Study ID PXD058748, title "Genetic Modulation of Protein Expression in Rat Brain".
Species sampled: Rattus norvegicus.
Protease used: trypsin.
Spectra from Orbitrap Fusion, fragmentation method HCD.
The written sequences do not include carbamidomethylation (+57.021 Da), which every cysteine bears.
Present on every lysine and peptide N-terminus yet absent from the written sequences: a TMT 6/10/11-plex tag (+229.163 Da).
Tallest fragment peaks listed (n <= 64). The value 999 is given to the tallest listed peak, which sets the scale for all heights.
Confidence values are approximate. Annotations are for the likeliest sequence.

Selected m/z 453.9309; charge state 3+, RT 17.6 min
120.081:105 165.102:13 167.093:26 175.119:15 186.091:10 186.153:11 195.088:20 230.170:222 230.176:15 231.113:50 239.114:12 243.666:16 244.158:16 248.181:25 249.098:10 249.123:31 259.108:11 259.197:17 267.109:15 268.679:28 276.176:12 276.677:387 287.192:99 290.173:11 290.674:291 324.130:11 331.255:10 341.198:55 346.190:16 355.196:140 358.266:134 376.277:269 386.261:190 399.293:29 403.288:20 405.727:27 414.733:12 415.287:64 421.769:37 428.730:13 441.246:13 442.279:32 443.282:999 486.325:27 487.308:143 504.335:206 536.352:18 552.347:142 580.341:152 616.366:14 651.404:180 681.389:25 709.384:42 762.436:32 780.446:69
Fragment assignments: 376.277: y1 +K, 504.335: y2 +Q, 651.404: y3 +F, 780.446: y4 +E, 287.192: b1 +G, 386.261: b2 +V, 443.282: b3 +G, 580.341: b4 +H, 290.674: b4 2+, 709.384: b5 +E, 355.196: b5 2+, 428.730: b6 2+ +F, 486.325: y2-H2O, 487.308: y2-NH3, 244.158: y2-NH3 2+, 762.436: y4-H2O, 346.190: b5-H2O 2+, 259.197: a1, 358.266: a2, 415.287: a3, 552.347: a4, 681.389: a5, 167.093: int(GH-CO), 195.088: int(GH), 239.114: int(HE-CO), 249.098: int(HE-H2O), 267.109: int(HE), 324.130: int(GHE), 120.081: imm(F), 230.170: tag ion
Leading candidate: GVGHEFQK [confident]
Mods: only the fixed ones | Formula: C56[13C]8H100N14[15N]2O16 | Theoretical neutral mass: 1358.7712 Da | Error: -0.3 ppm | Share of listed intensity explained: 80% | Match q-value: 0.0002 | Precursor neutral mass: 1358.771 Da | Stretches of unproven order: none